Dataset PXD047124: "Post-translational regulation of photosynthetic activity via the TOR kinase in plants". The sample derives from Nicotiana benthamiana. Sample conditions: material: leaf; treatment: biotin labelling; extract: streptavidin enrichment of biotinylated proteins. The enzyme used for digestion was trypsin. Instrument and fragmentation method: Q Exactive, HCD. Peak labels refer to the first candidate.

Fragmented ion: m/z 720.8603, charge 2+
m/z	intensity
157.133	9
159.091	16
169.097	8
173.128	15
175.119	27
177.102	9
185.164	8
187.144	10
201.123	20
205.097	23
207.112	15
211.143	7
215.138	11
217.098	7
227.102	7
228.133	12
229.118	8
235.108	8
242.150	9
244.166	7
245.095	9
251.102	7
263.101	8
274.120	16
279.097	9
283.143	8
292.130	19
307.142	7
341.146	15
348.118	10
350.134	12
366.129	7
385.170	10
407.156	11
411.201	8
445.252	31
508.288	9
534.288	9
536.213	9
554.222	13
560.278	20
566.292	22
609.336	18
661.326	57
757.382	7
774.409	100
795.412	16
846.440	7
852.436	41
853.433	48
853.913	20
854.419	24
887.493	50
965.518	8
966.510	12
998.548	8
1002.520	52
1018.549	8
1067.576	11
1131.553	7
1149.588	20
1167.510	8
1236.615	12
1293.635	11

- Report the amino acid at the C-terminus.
  The residue is arginine (R).

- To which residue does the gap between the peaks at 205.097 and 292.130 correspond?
  It works out to 87.033, which fits serine (S) (residue mass 87.032).

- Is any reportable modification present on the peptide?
  None to report.

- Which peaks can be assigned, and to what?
  - 175.119: y1+ +R
- 445.252: y4+ +NGV
- 560.278: y5+ +D
- 661.326: y6+ +T
- 774.409: y7+ +L
- 887.493: y8+ +I
- 1002.520: y9+ +D
- 1149.588: y10+ +F
- 1236.615: y11+ +S
- 1293.635: y12+ +G
- 205.097: b2+ +FG
- 292.130: b3+ +S
- 554.222: b5+ +FD
- 757.382: y7-NH3+
- 566.292: y10-H2O++
- 274.120: b3-H2O+
- 536.213: b5-H2O+
- 177.102: a2+
- 187.144: int LT-CO
- 201.123: int DI-CO
- 207.112: int SF-CO
- 215.138: int LT
- 217.098: int SF-H2O
- 229.118: int DI
- 235.108: int SF
- 263.101: int FD
- 350.134: int SFD
- 407.156: int GSFD

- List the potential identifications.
  FGSFDILTDNGVR
Est. probability: 99%